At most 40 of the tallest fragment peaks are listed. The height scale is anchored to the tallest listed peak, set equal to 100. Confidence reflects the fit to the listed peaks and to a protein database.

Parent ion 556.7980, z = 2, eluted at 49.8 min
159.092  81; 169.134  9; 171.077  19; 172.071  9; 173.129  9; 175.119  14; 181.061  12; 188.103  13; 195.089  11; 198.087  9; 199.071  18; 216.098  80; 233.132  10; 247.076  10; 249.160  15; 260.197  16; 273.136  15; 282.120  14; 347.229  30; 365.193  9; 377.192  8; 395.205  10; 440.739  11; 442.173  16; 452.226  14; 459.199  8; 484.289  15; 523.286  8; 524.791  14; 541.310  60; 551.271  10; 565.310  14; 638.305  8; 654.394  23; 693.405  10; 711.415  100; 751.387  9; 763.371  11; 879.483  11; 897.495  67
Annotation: 260.20: y2, 347.23: y3, 484.29: y4, 541.31: y5, 654.39: y6, 711.42: y7, 897.50: y8, 216.10: b2, 459.20: b4, 693.41: y7-H2O, 879.48: y8-H2O, 440.74: y8-NH3++, 198.09: b2-H2O, 199.07: b2-NH3, 442.17: b4-NH3, 188.10: a2, 195.09: int GH, 282.12: int GHS, 365.19: int GIGH, 395.21: int IGHS, 159.09: immonium W
Putative IDs:
- TNWGIGHSLK (confidence 0.99)
Molecular formula: C50H77N15O14
Precursor error: +3.6 ppm
Share of listed intensity explained: 74%
Bonds covered: 7 of 9
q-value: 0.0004
Residues whose order the peaks leave open: T1-N2, L9-K10

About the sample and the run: Protease for the digest: trypsin. Instrument of acquisition: Q Exactive.